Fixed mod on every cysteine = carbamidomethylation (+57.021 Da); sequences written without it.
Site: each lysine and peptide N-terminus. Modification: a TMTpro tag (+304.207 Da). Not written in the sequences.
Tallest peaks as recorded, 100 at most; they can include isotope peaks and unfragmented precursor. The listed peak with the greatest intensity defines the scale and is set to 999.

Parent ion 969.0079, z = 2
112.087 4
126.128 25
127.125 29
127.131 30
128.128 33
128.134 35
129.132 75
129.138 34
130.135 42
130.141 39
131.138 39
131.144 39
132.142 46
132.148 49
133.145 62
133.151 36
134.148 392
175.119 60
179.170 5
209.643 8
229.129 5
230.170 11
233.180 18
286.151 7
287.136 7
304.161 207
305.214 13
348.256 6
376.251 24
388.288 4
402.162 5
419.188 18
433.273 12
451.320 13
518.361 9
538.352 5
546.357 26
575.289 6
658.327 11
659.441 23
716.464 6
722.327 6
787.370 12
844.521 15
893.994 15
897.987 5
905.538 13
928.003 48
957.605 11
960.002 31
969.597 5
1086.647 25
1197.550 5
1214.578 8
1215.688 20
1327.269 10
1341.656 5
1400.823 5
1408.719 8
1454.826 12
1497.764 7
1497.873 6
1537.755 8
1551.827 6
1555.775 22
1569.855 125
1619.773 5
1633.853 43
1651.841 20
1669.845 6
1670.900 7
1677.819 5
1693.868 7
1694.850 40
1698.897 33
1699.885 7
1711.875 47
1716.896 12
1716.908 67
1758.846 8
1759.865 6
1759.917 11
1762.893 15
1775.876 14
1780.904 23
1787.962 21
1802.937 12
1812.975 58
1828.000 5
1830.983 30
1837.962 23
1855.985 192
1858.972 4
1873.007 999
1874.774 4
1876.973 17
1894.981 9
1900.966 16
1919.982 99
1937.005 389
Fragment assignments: 112.09 R-NH3 immonium | 126.13 reporter ion | 127.13 reporter ion | 127.13 reporter ion | 128.13 reporter ion | 128.13 reporter ion | 129.13 reporter ion | 129.14 reporter ion | 130.14 reporter ion | 130.14 reporter ion | 131.14 reporter ion | 131.14 reporter ion | 132.14 reporter ion | 132.15 reporter ion | 133.15 reporter ion | 133.15 reporter ion | 134.15 reporter ion | 175.12 y1+ | 286.15 y2-H2O+ | 287.14 y2-NH3+ | 304.16 y2+ | 305.21 tag ion | 348.26 a1+ | 376.25 b1+ | 402.16 y3-NH3+ | 419.19 y3+ | 433.27 b2+ | 518.36 a3+ | 546.36 b3+ | 575.29 y4+ | 658.33 y5-CH4SO+ | 659.44 b4+ | 716.46 b5+ | 722.33 y5+ | 787.37 y6-CH4SO+ | 844.52 b6+ | 957.61 b7+ | 960.00 precursor-H2O++ | 1086.65 b8+ | 1214.58 y10-CH4SO+ | 1215.69 b9+ | 1454.83 b11-CH4SO+ | 1497.76 y13-CH4SO+ | 1569.86 b12-CH4SO+ | 1633.85 b12+ | 1698.90 b13-CH4SO+ | 1699.89 b13-CH4SO+ isotope | 1762.89 b13+ | 1937.01 precursor+
Shortlist:
  AGLLGQLEEM(ox)RDER (99%)
PTMs: oxidation on M10
Molecular formula: C74[13C]7H138N22[15N]2O28S
Intensity explained: 53%
Taxon: Python bivittatus
Observed mass: 1936.001 Da

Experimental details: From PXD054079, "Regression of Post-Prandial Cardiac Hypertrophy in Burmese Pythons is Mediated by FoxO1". The material is from Python bivittatus. Enzymatic digestion was performed using trypsin. Measured on Q Exactive HF-X. Multiply charged fragments may be listed at their singly charged m/z, since the data were charge-deconvoluted.